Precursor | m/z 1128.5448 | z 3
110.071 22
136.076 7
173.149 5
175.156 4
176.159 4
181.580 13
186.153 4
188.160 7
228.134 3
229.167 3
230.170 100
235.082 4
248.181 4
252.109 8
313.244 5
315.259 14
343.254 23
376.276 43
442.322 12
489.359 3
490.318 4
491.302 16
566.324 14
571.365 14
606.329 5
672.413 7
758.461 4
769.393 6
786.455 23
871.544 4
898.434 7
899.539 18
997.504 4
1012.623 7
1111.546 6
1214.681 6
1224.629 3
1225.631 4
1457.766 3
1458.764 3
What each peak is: imm H at 110.071 | imm Y at 136.076 | int(NL) at 228.134 | whole tag at 230.170 | int(NH) at 252.109 | a1 at 315.259 | b1 at 343.254 | y1 at 376.276 | b2 at 442.322 | y2 at 491.302 | b3 at 571.365 | y3 at 606.329 | b4 at 672.413 | a5 at 758.461 | y4 at 769.393 | b5 at 786.455 | a6 at 871.544 | y5 at 898.434 | b6 at 899.539 | y6 at 997.504 | b7 at 1012.623 | y7 at 1111.546 | b9 at 1214.681 | y8 at 1224.629 | y8 isotope at 1225.631 | b11 at 1457.766 | b11 isotope at 1458.764
Proposed peptides:
1. [TMT6plex]-IVETNLISDENHNT[Phospho]NGVINVEYDDK[TMT6plex] 0.90
Molecular formula: C136[13C]8H230N35[15N]2O54P; Calculated monoisotopic mass: 3382.6336 Da; Error: -6.2 ppm; Matched intensity: 84%; Backbone bonds with an ion: 17 of 24; Protein: Intron-binding protein aquarius, putative (PF3D7_1352700, Q8IDH3); Measured neutral mass: 3382.613 Da

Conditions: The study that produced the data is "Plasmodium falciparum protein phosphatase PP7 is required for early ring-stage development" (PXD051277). The sample originates from Plasmodium falciparum 3D7. Proteolysis: trypsin. Instrument: Orbitrap Eclipse, HCD.